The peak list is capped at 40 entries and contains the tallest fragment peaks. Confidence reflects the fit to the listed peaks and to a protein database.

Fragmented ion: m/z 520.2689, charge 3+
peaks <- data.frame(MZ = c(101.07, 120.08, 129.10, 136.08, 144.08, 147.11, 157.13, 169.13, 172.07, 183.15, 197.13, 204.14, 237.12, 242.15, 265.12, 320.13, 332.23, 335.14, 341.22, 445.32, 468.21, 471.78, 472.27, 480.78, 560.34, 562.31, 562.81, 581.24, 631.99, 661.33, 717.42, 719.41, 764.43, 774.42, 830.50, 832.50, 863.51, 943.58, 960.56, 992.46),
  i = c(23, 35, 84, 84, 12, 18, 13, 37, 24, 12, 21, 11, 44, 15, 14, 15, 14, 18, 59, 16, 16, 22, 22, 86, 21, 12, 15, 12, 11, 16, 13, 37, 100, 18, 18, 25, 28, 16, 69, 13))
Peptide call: NGYTYPVGFDLKGK, almost certain
Molecular formula: C73H107N17O21
Bond coverage: 11 of 13
Source protein: Peroxiredoxin (DEACI_2586, A0A8S0Y3B6)
Residues: 180-193
Species: Acididesulfobacillus acetoxydans
Explained peaks:
764.43 y7
480.78 y9²⁺
129.10 y1-H2O
136.08 imm(Y)
960.56 y9
237.12 int. YT-CO
169.13 int. PV-CO
120.08 imm(F)
863.51 y8
172.07 b2
471.78 y9-H2O²⁺
472.27 y9-NH3²⁺
197.13 int. PV
560.34 y5
147.11 y1
335.14 b3
445.32 y4
320.13 int. GFD
562.81 y10²⁺ 13C
332.23 y3
265.12 int. YT
144.08 a2
581.24 b5-H2O
562.31 y10²⁺
204.14 y2

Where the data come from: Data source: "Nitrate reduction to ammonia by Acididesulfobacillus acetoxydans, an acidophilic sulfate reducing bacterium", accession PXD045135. In terms of species, the sample is from Acididesulfobacillus acetoxydans. Experimental condition: strain: DSM 29876; material: cells; medium: anoxic basal medium with glycerol and yeast extract; time: mid-exponential phase; treatment: nitrate as electron acceptor (20 mM nitrate). Digestion enzyme: trypsin. Instrument: Orbitrap Exploris 480, HCD.